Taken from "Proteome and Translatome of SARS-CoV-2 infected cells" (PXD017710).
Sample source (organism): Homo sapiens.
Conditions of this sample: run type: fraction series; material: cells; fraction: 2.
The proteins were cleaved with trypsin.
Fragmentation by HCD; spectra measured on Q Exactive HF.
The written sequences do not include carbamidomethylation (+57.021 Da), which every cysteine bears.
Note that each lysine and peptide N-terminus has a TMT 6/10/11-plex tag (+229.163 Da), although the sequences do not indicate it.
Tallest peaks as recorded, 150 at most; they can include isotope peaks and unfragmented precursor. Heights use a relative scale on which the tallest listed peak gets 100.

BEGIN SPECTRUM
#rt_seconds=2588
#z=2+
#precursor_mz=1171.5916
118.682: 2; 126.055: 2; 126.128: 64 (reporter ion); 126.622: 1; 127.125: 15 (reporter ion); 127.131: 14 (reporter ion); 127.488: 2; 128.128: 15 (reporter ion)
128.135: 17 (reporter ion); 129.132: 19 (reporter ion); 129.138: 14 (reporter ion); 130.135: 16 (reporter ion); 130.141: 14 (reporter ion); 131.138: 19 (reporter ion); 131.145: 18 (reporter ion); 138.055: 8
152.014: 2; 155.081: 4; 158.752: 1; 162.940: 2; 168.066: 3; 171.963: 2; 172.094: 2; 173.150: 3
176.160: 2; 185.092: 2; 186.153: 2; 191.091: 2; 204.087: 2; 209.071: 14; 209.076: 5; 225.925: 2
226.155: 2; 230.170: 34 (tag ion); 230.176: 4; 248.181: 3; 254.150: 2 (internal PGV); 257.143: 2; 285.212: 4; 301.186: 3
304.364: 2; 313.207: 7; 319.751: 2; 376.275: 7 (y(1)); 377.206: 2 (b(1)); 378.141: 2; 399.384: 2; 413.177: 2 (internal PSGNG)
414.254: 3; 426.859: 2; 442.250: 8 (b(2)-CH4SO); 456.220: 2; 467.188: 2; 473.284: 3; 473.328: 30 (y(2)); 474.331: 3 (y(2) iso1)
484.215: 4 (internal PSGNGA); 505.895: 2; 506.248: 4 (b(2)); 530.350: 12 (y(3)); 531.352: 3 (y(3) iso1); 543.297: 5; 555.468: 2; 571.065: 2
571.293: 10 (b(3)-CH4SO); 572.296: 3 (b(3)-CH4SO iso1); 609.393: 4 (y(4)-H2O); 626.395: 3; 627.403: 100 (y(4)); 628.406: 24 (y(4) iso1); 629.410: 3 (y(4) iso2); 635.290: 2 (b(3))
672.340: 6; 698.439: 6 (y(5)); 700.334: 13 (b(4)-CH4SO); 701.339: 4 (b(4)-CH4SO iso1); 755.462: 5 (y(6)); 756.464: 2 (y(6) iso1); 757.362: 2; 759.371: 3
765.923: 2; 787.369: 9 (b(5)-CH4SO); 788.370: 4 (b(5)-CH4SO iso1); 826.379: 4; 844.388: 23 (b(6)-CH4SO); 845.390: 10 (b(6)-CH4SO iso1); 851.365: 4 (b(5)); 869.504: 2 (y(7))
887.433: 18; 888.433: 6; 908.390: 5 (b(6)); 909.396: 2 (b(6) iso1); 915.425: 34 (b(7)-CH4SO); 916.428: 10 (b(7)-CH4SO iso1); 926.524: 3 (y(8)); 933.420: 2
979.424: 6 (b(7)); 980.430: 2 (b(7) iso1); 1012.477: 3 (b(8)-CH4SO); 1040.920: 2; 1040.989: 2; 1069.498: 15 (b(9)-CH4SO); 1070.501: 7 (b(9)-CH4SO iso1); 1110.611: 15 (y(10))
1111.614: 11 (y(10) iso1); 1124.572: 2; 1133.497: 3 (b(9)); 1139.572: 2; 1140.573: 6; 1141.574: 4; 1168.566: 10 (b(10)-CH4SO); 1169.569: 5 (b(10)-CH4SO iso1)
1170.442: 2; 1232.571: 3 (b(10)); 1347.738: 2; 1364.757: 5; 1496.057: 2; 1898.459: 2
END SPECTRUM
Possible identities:
1. M(ox)EEESGAPGVPSGNGAPGPK, confident, 99%
Mods: oxidation on M1 | Elemental formula: C93[13C]8H162N24[15N]2O35S | Error: +2.6 ppm | Backbone bonds with an ion: 16 of 19 | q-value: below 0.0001 | Taxon: Homo sapiens | Neutral mass: 2341.169 Da | Residues the ladder does not order: E4-S5, P8-G9, P11-S12